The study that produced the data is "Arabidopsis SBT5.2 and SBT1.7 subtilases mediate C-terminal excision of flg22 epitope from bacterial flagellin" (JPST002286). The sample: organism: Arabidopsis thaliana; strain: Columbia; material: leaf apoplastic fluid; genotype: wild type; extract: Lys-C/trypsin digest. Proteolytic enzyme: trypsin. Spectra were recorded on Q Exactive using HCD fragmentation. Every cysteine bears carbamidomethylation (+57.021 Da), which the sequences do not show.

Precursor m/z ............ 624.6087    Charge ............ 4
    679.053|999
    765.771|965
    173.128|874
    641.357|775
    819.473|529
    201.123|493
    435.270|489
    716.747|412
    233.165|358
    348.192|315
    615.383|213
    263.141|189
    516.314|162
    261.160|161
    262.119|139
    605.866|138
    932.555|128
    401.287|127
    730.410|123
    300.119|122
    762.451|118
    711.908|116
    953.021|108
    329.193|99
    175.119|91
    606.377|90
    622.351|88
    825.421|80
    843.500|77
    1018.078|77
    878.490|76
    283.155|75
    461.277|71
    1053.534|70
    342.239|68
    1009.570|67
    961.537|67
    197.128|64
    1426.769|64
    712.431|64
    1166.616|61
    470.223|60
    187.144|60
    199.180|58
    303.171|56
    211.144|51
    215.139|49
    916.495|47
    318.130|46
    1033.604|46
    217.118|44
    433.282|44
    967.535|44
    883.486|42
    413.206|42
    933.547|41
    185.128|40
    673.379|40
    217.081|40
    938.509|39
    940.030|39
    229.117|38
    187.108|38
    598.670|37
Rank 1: TVFIIGATNRPDIIDSALLRPGR 0.99
Mods: none | Monoisotopic mass: 2494.4020 Da | Precursor mass error: +1.5 ppm | Cleavages seen: 11 of 22 | Observed mass: 2494.406 Da | Order not shown by the fragments: T1-V2, T8-R10, P11-D12, I13-D15, S16-R20, P21-G22
Peak identities: 173.128: a2 | 175.119: y1 | 185.128: AL internal | 201.123: b2 | 229.117: DI internal | 233.165: FI-CO internal | 261.160: FI internal | 329.193: y3 | 348.192: b3 | 433.282: a4 | 435.270: y8(2+) | 461.277: b4 | 598.670: y16(3+) | 605.866: y11(2+) | 622.351: y17(3+) | 641.357: y18(3+) | 679.053: y19(3+) | 711.908: y13(2+) | 716.747: y20(3+) | 765.771: y21(3+) | 953.021: y18-NH3(2+) | 961.537: y18(2+) | 967.535: y9-NH3 | 1009.570: y19-NH3(2+) | 1018.078: y19(2+)